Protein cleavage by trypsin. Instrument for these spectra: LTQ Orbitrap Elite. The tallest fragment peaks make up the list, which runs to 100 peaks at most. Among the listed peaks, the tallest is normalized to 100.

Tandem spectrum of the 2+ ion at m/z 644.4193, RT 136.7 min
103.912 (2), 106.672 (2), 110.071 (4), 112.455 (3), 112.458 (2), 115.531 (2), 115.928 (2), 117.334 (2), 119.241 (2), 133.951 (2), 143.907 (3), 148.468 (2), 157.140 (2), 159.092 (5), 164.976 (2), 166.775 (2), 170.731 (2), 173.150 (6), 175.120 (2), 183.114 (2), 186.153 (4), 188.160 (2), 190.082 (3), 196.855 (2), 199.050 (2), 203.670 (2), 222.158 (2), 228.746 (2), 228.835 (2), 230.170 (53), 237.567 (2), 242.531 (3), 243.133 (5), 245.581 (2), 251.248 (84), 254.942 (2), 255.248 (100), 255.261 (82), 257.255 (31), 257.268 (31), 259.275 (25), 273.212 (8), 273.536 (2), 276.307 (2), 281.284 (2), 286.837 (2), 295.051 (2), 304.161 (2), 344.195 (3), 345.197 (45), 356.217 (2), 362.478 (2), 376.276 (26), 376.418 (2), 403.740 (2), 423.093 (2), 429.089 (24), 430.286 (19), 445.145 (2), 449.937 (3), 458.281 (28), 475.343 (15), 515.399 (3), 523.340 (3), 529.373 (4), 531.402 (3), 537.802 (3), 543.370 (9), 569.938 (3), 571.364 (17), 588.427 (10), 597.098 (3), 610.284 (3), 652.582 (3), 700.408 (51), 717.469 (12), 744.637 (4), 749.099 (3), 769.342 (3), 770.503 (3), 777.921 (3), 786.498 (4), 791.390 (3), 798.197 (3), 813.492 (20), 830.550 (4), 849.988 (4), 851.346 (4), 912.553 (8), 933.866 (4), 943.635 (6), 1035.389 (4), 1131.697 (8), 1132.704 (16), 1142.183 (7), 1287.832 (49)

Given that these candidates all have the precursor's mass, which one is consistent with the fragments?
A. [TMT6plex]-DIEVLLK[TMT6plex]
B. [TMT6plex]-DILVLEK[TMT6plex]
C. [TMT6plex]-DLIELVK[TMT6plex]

Candidate C. b and y ions that find a matching peak: 6 for A, 8 for B and 12 for C.

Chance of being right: 99%
Peak annotations: 376.28 -> y1, 475.34 -> y2, 588.43 -> y3, 717.47 -> y4, 830.55 -> y5, 943.64 -> y6, 345.20 -> b1, 458.28 -> b2, 571.36 -> b3, 700.41 -> b4, 813.49 -> b5, 912.55 -> b6, 430.29 -> a2, 543.37 -> a3, 1287.83 -> parent, 356.22 -> internal LIE, 230.17 -> whole tag